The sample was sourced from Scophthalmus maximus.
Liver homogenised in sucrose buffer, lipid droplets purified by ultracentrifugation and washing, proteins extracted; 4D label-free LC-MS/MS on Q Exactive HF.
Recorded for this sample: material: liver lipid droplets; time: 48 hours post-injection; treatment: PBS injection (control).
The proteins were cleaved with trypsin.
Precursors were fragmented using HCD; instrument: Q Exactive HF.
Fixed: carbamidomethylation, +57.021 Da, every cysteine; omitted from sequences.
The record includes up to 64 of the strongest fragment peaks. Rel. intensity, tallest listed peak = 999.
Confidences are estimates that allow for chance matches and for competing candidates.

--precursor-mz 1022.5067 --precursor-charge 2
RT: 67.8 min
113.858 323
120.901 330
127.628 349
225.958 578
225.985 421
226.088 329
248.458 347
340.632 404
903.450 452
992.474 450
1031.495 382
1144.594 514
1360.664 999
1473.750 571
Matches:
- ELEAQISELQEDLELER (45%)
- ELEAQLSELQEDLELER (45%)
I/L variants: identical fragment masses.
Precursor neutral mass: 2042.999 Da
Ions assigned under the best match: 903.450 y7, 1031.495 y8, 1144.594 y9, 1360.664 y11, 1473.750 y12